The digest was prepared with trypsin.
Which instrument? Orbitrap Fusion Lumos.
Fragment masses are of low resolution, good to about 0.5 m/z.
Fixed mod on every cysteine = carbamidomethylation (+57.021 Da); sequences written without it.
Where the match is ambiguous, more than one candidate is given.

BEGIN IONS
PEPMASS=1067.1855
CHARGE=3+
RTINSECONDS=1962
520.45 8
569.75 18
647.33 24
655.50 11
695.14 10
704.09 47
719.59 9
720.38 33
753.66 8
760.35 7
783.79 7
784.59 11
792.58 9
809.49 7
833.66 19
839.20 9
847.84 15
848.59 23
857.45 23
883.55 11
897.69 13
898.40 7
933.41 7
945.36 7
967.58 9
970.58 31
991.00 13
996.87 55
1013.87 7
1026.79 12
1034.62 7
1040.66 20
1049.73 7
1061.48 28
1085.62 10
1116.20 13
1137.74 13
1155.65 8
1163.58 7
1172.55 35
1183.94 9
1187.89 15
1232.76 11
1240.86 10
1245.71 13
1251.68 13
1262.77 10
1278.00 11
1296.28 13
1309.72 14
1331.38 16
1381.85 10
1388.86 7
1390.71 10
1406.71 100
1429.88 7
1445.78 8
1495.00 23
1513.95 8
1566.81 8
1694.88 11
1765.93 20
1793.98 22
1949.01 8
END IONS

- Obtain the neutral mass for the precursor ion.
  3198.535 Da = 3 × (m/z − 1.00728).

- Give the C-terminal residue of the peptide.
  Arginine [R].

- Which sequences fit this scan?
  VSDRFDHPIALGEEQVPHSDHWPFVER
Probability: 99%

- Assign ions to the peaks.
  y11 = 1406.71; y11(2+) = 704.09; y9 = 1172.55; b6 = 720.38; y7 = 970.58; precursor-H2O(3+) = 1061.48; y5 = 647.33; b7 = 857.45; b16 = 1793.98; b10(2+) = 569.75; b15(2+) = 847.84; y10 = 1309.72; b16(2+) = 897.69; b11 = 1251.68; b15 = 1694.88; y8 = 1085.62; y21(2+) = 1240.86; b21(2+) = 1183.94; b13(2+) = 719.59; b15-H2O(2+) = 839.20; b14 = 1566.81; y9-NH3 = 1155.65; y12(2+) = 753.66; y16 = 1949.01; b24(3+) = 933.41

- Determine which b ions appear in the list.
  b6, b7, b10, b11, b13, b14, b15, b16, b21 and b24.

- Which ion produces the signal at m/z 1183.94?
  m/z 1183.94: b21(2+), the first 21 residues (VSDRFDHPIALGEEQVPHSDH), charge 2+.

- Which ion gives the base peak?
  m/z 1406.71: y11, the last 11 residues (PHSDHWPFVER), charge 1+.

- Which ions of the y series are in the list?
  y5, y7, y8, y9, y10, y11, y12, y16 and y21.